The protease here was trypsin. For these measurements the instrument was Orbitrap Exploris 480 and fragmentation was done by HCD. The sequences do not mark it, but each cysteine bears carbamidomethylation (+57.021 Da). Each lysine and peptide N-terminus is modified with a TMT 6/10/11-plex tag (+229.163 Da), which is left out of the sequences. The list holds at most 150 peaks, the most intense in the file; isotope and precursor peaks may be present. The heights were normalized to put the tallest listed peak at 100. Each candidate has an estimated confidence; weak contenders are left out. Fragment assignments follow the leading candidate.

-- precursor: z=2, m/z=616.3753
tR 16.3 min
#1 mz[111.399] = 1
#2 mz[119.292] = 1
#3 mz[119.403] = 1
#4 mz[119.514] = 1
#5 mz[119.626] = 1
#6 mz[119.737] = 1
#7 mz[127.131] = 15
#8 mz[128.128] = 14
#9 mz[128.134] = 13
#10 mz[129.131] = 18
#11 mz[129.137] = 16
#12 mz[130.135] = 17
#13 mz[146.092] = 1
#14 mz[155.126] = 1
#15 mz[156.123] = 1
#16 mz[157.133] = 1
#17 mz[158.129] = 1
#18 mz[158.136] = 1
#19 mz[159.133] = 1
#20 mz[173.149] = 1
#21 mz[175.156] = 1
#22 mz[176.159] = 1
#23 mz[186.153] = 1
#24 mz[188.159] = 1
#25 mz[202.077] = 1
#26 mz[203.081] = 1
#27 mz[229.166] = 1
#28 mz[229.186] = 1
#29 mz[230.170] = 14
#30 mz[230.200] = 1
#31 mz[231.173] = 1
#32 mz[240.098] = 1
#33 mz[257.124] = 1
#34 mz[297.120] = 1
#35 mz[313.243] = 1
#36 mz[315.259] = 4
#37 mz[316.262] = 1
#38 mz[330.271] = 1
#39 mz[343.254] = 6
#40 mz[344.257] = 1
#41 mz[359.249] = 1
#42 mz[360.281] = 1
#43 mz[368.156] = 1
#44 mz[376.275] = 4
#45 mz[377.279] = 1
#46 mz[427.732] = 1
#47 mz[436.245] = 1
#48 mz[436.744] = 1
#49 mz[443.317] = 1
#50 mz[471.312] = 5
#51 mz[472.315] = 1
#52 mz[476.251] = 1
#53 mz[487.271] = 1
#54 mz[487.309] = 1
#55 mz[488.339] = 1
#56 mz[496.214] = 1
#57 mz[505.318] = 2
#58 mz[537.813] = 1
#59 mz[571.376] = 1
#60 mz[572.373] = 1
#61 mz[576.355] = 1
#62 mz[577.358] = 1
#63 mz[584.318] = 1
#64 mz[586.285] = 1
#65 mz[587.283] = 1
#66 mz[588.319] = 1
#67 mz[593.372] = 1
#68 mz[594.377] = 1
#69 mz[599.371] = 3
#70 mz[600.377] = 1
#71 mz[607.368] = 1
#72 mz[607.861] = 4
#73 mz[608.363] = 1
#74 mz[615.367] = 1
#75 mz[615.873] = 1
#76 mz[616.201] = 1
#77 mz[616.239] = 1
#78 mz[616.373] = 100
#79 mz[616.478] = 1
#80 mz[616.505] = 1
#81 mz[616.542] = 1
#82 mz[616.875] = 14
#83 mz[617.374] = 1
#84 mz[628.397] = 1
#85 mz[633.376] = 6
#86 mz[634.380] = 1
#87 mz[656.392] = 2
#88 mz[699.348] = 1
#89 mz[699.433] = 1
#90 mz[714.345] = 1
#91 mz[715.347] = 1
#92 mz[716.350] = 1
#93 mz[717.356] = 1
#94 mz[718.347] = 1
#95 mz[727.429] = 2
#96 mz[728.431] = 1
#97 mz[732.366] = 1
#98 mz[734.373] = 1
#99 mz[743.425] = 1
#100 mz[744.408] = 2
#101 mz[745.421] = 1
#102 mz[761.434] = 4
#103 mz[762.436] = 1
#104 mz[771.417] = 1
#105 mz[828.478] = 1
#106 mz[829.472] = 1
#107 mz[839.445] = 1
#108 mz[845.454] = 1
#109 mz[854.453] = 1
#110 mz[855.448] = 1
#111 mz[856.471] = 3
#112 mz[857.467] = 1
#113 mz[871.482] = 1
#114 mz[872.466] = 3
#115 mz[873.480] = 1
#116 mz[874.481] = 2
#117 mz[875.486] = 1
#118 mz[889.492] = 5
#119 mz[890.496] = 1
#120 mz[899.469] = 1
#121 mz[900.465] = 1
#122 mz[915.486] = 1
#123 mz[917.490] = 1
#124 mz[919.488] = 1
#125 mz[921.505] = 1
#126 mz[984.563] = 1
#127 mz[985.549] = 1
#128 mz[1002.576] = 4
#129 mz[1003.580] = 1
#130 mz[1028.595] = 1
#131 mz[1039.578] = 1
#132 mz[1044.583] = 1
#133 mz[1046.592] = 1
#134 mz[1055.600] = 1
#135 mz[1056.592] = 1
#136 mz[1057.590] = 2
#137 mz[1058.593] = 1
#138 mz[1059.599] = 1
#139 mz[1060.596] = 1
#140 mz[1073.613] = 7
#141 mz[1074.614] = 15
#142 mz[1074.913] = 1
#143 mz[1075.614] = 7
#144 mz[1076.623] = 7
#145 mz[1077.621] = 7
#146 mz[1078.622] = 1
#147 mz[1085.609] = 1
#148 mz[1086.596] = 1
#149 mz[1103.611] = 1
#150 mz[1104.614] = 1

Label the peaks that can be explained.
376.28 y1 | 505.32 y2 | 576.36 y3 | 633.38 y4 | 761.43 y5 | 889.49 y6 | 343.25 b1 | 471.31 b2 | 599.37 b3 | 656.39 b4 | 727.43 b5 | 856.47 b6 | 359.25 y1-NH3 | 487.31 y2-H2O | 615.37 y4-H2O | 743.43 y5-H2O | 744.41 y5-NH3 | 871.48 y6-H2O | 872.47 y6-NH3 | 436.25 y6-H2O++ | 839.45 b6-NH3 | 315.26 a1 | 443.32 a2 | 571.38 a3 | 628.40 a4 | 699.43 a5 | 828.48 a6 | 607.37 precursor-H2O++ | 607.86 precursor-NH3++ | 616.37 precursor++ | 257.12 QQ internal | 230.17 intact tag | 127.13 tag reporter | 128.13 tag reporter | 128.13 tag reporter | 129.13 tag reporter | 129.14 tag reporter | 130.14 tag reporter | 231.17 intact tag M+1 | 316.26 a1 M+1 | 344.26 b1 M+1 | 377.28 y1 M+1 | 436.74 y6-H2O++ M+1 | 472.32 b2 M+1 | 577.36 y3 M+1 | 600.38 b3 M+1 | 608.36 precursor-NH3++ M+1 | 634.38 y4 M+1 | 728.43 b5 M+1 | 762.44 y5 M+1 | 857.47 b6 M+1 | 890.50 y6 M+1

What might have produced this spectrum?
LQQGAEK
Confidence: 0.99